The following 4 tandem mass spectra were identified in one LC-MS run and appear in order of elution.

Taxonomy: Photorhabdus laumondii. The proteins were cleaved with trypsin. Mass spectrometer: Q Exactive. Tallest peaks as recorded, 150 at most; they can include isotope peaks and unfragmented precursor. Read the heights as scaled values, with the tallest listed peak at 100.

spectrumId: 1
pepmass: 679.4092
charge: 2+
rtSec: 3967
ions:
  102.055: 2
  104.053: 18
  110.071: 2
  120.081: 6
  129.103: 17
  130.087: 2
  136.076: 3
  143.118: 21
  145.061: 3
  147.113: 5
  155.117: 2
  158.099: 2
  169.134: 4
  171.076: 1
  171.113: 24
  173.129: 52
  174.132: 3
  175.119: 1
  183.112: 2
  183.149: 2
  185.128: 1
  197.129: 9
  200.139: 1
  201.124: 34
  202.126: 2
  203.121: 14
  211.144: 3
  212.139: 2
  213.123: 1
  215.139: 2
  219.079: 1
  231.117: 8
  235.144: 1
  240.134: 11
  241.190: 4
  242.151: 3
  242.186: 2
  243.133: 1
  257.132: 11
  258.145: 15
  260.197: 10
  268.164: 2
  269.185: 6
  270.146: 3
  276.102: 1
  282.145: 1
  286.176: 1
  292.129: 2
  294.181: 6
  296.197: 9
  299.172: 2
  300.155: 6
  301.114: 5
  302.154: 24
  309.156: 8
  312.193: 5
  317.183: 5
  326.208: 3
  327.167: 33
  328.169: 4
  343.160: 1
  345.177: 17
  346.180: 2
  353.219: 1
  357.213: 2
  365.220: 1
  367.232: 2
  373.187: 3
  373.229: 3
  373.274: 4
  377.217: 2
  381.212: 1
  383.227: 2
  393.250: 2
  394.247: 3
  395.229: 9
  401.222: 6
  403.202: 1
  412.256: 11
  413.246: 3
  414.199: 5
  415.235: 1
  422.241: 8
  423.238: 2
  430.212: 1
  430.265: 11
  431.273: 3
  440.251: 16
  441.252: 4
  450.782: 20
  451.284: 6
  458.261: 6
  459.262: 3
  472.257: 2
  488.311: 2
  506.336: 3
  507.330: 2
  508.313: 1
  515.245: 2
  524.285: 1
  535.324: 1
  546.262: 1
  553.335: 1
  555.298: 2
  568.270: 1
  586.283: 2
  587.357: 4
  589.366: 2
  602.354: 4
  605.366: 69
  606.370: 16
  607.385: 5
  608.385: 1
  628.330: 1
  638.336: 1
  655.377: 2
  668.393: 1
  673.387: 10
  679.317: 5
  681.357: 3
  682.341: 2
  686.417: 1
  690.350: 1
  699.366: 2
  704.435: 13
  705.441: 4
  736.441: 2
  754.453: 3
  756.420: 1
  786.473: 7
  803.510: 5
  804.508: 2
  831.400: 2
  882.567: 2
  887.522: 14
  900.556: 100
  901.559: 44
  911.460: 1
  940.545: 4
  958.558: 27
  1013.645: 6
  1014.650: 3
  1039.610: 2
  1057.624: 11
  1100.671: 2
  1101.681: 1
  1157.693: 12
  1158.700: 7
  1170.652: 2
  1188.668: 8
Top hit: SLGSLPVVPLTFK
Confidence in the match: 99%
Elemental formula: C65H108N14O17
Calculated mass: 1356.8017 Da
Precursor error: +1.6 ppm
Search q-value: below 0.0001
Order not shown by the fragments: S1-L2
Peak identities:
- 120.081: Imm-F
- 129.103: y1-18
- 130.087: y1-17
- 143.118: LG-28 internal
- 145.061: GS internal
- 147.113: y1
- 169.134: PV-28 internal
- 171.113: LG internal
- 173.129: a2
- 174.132: a2 isotope
- 183.112: b2-18
- 183.149: LP-28 internal
- 197.129: PV internal
- 201.124: b2
- 202.126: b2 isotope
- 211.144: LP internal
- 215.139: LT internal
- 240.134: b3-18
- 258.145: b3
- 294.181: y2
- 296.197: PVV internal
- 312.193: PLT internal
- 317.183: a4
- 327.167: b4-18
- 328.169: b4-18 isotope
- 345.177: b4
- 346.180: b4 isotope
- 377.217: y3-18
- 393.250: y7-18(2+)
- 395.229: y3
- 430.265: a5
- 431.273: a5 isotope
- 440.251: b5-18
- 441.252: b5-18 isotope
- 450.782: y8(2+)
- 451.284: y8(2+) isotope
- 458.261: b5
- 459.262: PLTF internal
- 506.336: PVVPL internal
- 508.313: y4
- 587.357: y5-18
- 605.366: y5
- 606.370: y5 isotope
- 607.385: PVVPLT internal
- 608.385: PVVPLT internal isotope
- 704.435: y6
- 705.441: y6 isotope
- 786.473: y7-17
- 803.510: y7
- 804.508: y7 isotope
- 900.556: y8
- 901.559: y8 isotope
- 1013.645: y9
- 1014.650: y9 isotope
- 1100.671: y10
- 1101.681: y10 isotope
- 1157.693: y11
- 1158.700: y11 isotope

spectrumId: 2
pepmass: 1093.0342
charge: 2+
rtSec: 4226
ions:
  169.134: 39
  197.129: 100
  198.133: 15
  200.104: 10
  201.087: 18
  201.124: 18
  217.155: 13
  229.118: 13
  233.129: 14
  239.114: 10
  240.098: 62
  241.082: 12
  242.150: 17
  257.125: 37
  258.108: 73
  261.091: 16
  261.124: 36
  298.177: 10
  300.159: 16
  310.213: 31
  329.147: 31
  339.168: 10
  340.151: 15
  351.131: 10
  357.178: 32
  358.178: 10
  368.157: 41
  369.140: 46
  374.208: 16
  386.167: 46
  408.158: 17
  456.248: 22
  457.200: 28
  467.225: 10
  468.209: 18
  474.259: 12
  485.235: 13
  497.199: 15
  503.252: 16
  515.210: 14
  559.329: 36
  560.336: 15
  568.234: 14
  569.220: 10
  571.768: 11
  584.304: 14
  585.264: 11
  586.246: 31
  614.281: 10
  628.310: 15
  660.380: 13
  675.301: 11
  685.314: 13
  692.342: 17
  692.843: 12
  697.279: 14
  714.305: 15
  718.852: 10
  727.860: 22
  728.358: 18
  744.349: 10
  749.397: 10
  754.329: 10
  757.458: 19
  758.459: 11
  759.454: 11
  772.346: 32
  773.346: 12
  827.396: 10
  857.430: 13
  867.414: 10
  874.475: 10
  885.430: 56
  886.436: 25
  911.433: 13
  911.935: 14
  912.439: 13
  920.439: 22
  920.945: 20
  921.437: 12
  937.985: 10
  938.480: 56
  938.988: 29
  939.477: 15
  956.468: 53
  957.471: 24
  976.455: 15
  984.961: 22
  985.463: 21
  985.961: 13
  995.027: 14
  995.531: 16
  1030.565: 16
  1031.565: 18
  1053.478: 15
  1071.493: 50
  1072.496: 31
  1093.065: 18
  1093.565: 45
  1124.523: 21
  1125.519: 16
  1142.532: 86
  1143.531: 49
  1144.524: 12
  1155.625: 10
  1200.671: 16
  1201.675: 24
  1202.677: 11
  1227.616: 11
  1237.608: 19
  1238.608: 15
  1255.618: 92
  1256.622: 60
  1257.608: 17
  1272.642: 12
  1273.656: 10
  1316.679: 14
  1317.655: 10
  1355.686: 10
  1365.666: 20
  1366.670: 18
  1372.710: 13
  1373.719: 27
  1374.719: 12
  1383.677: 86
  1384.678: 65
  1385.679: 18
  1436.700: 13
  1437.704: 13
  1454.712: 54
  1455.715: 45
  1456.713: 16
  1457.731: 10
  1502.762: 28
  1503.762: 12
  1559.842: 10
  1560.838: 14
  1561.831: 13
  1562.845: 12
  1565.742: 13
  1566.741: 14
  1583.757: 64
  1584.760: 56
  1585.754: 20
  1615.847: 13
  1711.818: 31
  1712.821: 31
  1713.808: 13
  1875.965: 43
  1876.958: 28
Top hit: EMFVQHLADALQAEQQEVV
Confidence in the match: 99%
Elemental formula: C95H149N25O32S
Calculated mass: 2184.0521 Da
Precursor error: +0.8 ppm
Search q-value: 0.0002
Order not shown by the fragments: E1-M2, V4-H6
Peak identities:
- 200.104: QA internal
- 201.087: AE internal
- 201.124: EV-28 internal
- 217.155: y2
- 229.118: EV internal
- 240.098: EQ-18 internal
- 242.150: LQ internal
- 257.125: QQ internal
- 258.108: EQ internal
- 261.091: b2
- 300.159: LAD internal
- 329.147: QAE internal
- 339.168: QEV-18 internal
- 357.178: QEV internal
- 358.178: QEV internal isotope
- 368.157: EQQ-18 internal
- 386.167: EQQ internal
- 408.158: b3
- 456.248: y4-18
- 457.200: QAEQ internal
- 474.259: y4
- 485.235: QQEV internal
- 515.210: EQQE internal
- 571.768: b10(2+)
- 584.304: y5-18
- 628.310: b11(2+)
- 692.342: b12(2+)
- 692.843: b12(2+) isotope
- 718.852: b13-18(2+)
- 727.860: b13(2+)
- 728.358: b13(2+) isotope
- 744.349: a6
- 754.329: b6-18
- 772.346: b6
- 773.346: b6 isotope
- 857.430: a7
- 867.414: b7-18
- 885.430: b7
- 886.436: b7 isotope
- 911.433: b16-18(2+)
- 911.935: b16-18(2+) isotope
- 912.439: b16-18(2+) 2nd isotope
- 920.439: b16(2+)
- 920.945: b16(2+) isotope
- 921.437: b16(2+) 2nd isotope
- 956.468: b8
- 957.471: b8 isotope
- 976.455: b17-17(2+)
- 984.961: b17(2+)
- 985.463: b17(2+) isotope
- 985.961: b17(2+) 2nd isotope
- 1053.478: b9-18
- 1071.493: b9
- 1072.496: b9 isotope
- 1124.523: b10-18
- 1125.519: b10-18 isotope
- 1142.532: b10
- 1143.531: b10 isotope
- 1144.524: b10 2nd isotope
- 1227.616: a11
- 1237.608: b11-18
- 1238.608: b11-18 isotope
- 1255.618: b11
- 1256.622: b11 isotope
- 1257.608: b11 2nd isotope
- 1355.686: a12
- 1365.666: b12-18
- 1366.670: b12-18 isotope
- 1383.677: b12
- 1384.678: b12 isotope
- 1385.679: b12 2nd isotope
- 1436.700: b13-18
- 1437.704: b13-18 isotope
- 1454.712: b13
- 1455.715: b13 isotope
- 1456.713: b13 2nd isotope
- 1457.731: b13 3rd isotope
- 1565.742: b14-18
- 1566.741: b14-17
- 1583.757: b14
- 1584.760: b14 isotope
- 1585.754: b14 2nd isotope
- 1711.818: b15
- 1712.821: b15 isotope
- 1713.808: b15 2nd isotope

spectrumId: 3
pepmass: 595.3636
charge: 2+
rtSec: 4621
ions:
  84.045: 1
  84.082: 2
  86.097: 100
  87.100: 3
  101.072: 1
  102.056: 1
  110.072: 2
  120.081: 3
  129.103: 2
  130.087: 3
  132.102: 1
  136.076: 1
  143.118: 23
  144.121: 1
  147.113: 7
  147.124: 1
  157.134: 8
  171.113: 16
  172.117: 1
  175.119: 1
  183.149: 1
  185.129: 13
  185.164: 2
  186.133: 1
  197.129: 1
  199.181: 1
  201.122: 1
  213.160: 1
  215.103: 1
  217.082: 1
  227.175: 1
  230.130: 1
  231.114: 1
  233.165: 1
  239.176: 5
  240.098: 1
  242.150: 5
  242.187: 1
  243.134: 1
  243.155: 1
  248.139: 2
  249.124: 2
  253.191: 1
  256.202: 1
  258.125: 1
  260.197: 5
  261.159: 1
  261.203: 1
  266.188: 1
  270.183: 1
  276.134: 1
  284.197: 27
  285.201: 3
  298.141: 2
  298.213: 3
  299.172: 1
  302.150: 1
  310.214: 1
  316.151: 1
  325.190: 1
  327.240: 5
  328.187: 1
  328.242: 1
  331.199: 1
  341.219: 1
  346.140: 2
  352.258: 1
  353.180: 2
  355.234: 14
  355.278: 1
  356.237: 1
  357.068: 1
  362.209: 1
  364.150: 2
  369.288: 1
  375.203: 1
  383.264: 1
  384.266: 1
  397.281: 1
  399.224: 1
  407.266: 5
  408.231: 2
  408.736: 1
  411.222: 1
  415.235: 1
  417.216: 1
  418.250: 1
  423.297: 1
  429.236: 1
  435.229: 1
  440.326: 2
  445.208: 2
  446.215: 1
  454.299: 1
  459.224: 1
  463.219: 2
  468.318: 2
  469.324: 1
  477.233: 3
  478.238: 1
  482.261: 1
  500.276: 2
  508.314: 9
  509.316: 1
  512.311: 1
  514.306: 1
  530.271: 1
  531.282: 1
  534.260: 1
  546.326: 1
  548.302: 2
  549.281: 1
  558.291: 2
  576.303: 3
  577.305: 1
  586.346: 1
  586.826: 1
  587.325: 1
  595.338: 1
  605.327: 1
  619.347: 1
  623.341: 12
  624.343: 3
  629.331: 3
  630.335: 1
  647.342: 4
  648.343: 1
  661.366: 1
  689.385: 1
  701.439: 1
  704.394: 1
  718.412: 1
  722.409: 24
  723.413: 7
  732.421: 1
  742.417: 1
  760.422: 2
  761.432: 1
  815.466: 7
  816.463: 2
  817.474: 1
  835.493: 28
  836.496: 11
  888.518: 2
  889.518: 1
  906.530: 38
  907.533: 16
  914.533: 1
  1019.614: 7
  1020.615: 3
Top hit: GLIALVDTFIK
Confidence in the match: 99%
Elemental formula: C57H96N12O15
Calculated mass: 1188.7118 Da
Precursor error: +0.7 ppm
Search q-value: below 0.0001
Order not shown by the fragments: G1-L2
Peak identities:
- 84.082: Imm-K-17
- 86.097: Imm-L/I
- 87.100: Imm-L/I isotope
- 120.081: Imm-F
- 129.103: y1-18
- 130.087: y1-17
- 143.118: a2
- 144.121: a2 isotope
- 147.113: y1
- 157.134: IA-28 internal
- 171.113: b2
- 172.117: b2 isotope
- 185.129: IA internal
- 185.164: LV-28 internal
- 186.133: IA internal isotope
- 199.181: LI-28 internal
- 213.160: LV internal
- 215.103: VD internal
- 217.082: DT internal
- 227.175: LI internal
- 231.114: TF-18 internal
- 233.165: FI-28 internal
- 242.187: y2-18
- 249.124: TF internal
- 256.202: a3
- 260.197: y2
- 261.159: FI internal
- 261.203: y2 isotope
- 266.188: b3-18
- 284.197: b3
- 285.201: b3 isotope
- 298.141: VDT-18 internal
- 298.213: LIA internal
- 316.151: VDT internal
- 327.240: a4
- 328.187: LVD internal
- 328.242: a4 isotope
- 346.140: DTF-18 internal
- 355.234: b4
- 356.237: b4 isotope
- 362.209: TFI internal
- 364.150: DTF internal
- 397.281: IALV internal
- 399.224: ALVD internal
- 407.266: y3
- 418.250: y7(2+)
- 429.236: LVDT internal
- 440.326: a5
- 463.219: VDTF internal
- 468.318: b5
- 469.324: b5 isotope
- 477.233: DTFI internal
- 478.238: DTFI internal isotope
- 508.314: y4
- 509.316: y4 isotope
- 605.327: y5-18
- 623.341: y5
- 624.343: y5 isotope
- 704.394: y6-18
- 722.409: y6
- 723.413: y6 isotope
- 835.493: y7
- 836.496: y7 isotope
- 888.518: y8-18
- 889.518: y8-18 isotope
- 906.530: y8
- 907.533: y8 isotope
- 1019.614: y9
- 1020.615: y9 isotope

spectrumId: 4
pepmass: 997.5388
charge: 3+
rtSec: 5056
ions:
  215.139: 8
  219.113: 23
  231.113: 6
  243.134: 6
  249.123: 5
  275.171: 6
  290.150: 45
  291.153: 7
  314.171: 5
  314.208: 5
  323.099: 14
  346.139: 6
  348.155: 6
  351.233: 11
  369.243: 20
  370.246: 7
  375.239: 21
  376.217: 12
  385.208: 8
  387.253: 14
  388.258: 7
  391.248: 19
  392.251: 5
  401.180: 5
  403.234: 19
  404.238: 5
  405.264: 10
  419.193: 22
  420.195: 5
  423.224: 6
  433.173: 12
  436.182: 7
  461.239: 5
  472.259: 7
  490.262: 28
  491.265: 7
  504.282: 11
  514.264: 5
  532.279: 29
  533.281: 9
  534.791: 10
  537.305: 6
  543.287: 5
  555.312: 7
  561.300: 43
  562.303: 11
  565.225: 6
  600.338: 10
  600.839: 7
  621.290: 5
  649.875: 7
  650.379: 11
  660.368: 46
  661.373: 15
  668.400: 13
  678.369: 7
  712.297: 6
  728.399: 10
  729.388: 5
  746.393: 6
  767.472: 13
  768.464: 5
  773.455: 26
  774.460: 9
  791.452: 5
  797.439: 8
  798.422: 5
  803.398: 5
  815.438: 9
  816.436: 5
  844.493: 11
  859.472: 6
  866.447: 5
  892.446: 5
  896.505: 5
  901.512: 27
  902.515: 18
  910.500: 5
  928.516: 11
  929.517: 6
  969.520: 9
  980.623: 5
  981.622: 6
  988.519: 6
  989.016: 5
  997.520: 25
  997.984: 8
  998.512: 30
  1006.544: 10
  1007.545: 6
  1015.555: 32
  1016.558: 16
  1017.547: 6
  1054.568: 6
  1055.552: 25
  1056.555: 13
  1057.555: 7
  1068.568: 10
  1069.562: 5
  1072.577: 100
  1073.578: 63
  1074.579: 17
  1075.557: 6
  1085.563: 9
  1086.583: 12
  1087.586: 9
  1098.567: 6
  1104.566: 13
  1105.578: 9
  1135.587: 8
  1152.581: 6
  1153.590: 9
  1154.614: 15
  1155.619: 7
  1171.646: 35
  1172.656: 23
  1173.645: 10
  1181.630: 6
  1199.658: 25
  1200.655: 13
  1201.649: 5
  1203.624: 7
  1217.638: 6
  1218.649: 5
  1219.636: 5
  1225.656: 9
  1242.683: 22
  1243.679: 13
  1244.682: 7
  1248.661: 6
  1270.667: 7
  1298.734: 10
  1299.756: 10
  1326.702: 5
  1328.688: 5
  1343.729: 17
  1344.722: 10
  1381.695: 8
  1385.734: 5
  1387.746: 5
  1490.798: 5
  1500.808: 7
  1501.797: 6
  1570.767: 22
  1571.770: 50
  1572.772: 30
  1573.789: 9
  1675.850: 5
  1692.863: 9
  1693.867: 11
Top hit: FAAIEPVSLSALVSDFTAVGNGAIVANTQK
Confidence in the match: 99%
Elemental formula: C134H216N34O43
Calculated mass: 2989.5761 Da
Precursor error: +6.2 ppm
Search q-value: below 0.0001
Order not shown by the fragments: F1-A2, S14-D15, G20-N21, Q29-K30
Peak identities:
- 215.139: IE-28 internal
- 219.113: b2
- 231.113: FT-18 internal
- 243.134: IE internal
- 249.123: FT internal
- 275.171: y2
- 290.150: b3
- 291.153: b3 isotope
- 314.171: AIE internal
- 375.239: a4
- 376.217: y3
- 385.208: AAIE internal
- 403.234: b4
- 404.238: b4 isotope
- 472.259: y4-18
- 490.262: y4
- 491.265: y4 isotope
- 504.282: a5
- 514.264: b5-18
- 532.279: b5
- 533.281: b5 isotope
- 543.287: y5-18
- 555.312: PVSLSA internal
- 561.300: y5
- 562.303: y5 isotope
- 660.368: y6
- 661.373: y6 isotope
- 728.399: b7
- 773.455: y7
- 774.460: y7 isotope
- 815.438: b8
- 816.436: b8 isotope
- 844.493: y8
- 901.512: y9
- 902.515: y9 isotope
- 910.500: b9-18
- 928.516: b9
- 929.517: b9 isotope
- 988.519: y20(2+)
- 989.016: y20(2+) isotope
- 1015.555: b10
- 1016.558: b10 isotope
- 1017.547: b10 2nd isotope
- 1054.568: y11-18
- 1055.552: y11-17
- 1056.555: y11-17 isotope
- 1057.555: y11-17 2nd isotope
- 1068.568: b11-18
- 1069.562: b11-18 isotope
- 1072.577: y11
- 1073.578: y11 isotope
- 1074.579: y11 2nd isotope
- 1086.583: b11
- 1087.586: b11 isotope
- 1154.614: y12-17
- 1155.619: y12-17 isotope
- 1171.646: y12
- 1172.656: y12 isotope
- 1173.645: y12 2nd isotope
- 1181.630: y24(2+)
- 1199.658: b12
- 1200.655: b12 isotope
- 1201.649: b12 2nd isotope
- 1225.656: y13-17
- 1242.683: y13
- 1243.679: y13 isotope
- 1244.682: y13 2nd isotope
- 1298.734: b13
- 1299.756: b13 isotope
- 1326.702: y14-17
- 1343.729: y14
- 1344.722: y14 isotope
- 1490.798: y15
- 1500.808: b15
- 1501.797: b15 isotope
- 1692.863: y17
- 1693.867: y17 isotope